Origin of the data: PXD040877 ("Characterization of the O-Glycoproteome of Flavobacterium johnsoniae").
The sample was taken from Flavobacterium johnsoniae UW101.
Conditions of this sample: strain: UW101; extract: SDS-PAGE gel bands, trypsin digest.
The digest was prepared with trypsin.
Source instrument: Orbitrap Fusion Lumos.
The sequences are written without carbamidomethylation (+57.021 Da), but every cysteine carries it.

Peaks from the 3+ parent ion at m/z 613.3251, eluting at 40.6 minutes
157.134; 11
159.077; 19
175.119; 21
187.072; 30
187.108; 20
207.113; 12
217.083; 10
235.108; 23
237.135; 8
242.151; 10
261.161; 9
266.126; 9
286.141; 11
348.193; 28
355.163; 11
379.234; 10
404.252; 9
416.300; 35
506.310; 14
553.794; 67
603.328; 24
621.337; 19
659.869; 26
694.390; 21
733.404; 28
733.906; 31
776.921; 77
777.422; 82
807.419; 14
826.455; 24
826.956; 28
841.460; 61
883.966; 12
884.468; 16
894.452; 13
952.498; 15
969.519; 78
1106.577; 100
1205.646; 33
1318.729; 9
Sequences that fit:
#1 ADVSFLVHQFYDKIR, 99%
Modifications: none; Calculated mass: 1836.9523 Da; Intensity explained: 90%; Source protein: Globin (Fjoh_1581, A5FJK5); Residues: 9-23; Taxon: Flavobacterium johnsoniae; Observed mass: 1836.953 Da
Assigned peaks:
| m/z | ion |
|---|---|
| 175.12 | y1 |
| 416.30 | y3 |
| 694.39 | y5 |
| 841.46 | y6 |
| 969.52 | y7 |
| 1106.58 | y8 |
| 553.79 | y8^2+ |
| 1205.65 | y9 |
| 603.33 | y9^2+ |
| 1318.73 | y10 |
| 659.87 | y10^2+ |
| 733.40 | y11^2+ |
| 776.92 | y12^2+ |
| 826.46 | y13^2+ |
| 883.97 | y14^2+ |
| 187.07 | b2 |
| 286.14 | b3 |
| 952.50 | y7-17 |
| 355.16 | b4-18 |
| 159.08 | a2 |
| 187.11 | int. VS |
| 207.11 | int. SF-28 |
| 235.11 | int. SF |
| 237.14 | int. VH |
| 261.16 | int. FL |
| 266.13 | int. HQ |
| 348.19 | int. SFL |
| 733.91 | y11^2+ iso1 |
| 777.42 | y12^2+ iso1 |
| 826.96 | y13^2+ iso1 |
| 884.47 | y14^2+ iso1 |